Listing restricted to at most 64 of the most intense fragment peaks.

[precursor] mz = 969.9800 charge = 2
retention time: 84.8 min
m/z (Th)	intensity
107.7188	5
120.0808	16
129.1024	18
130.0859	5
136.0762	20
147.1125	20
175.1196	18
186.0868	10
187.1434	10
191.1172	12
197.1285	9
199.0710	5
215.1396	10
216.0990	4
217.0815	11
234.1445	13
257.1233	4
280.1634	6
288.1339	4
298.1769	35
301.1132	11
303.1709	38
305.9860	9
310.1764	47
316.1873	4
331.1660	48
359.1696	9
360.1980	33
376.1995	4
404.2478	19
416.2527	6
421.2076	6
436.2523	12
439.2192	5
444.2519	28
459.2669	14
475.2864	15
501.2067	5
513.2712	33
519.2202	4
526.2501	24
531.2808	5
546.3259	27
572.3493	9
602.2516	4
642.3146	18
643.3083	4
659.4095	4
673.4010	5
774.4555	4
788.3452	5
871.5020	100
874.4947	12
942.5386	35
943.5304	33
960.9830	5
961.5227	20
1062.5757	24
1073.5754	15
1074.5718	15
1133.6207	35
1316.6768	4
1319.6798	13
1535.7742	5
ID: AFGGADTWATSNTIAAGISK (secure)
Elemental formula: C85H131N23O29 | Source protein: Electron transfer flavoprotein small subunit (etfB1, Q188I4) | Measured neutral mass: 1937.945 Da
What each peak is: F immonium = 120.0808, y1-18 = 129.1024, y1-17 = 130.0859, y1 = 147.1125, internal-GGA = 186.0868, a2 = 191.1172, y2 = 234.1445, internal-GGAD = 301.1132, internal-TWA = 359.1696, y4 = 404.2478, y5 = 475.2864, b6-18 = 501.2067, b6 = 519.2202, y6 = 546.3259, b7-18 = 602.2516, y7 = 659.4095, b8-18 = 788.3452, y9 = 874.4947, y10-18 = 943.5304, prec-18^2+ = 960.9830, y10 = 961.5227, y11 = 1062.5757, y12 = 1133.6207, y13 = 1319.6798, y15 = 1535.7742

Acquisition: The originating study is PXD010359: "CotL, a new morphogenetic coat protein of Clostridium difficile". The origin of the sample is Clostridioides difficile 630. The study characterises CotL, a spore coat protein of Clostridioides difficile needed for assembly of the spore coat and exosporium. Shotgun proteomics of purified spores was used to identify spore proteins. Only one run, from strain 630 spores, is deposited here. Conditions of this sample: strain: 630; material: spores; extract: total spore proteins, urea 8 M. Proteins were proteolysed with trypsin. Instrument: Q Exactive HF; fragmentation: HCD.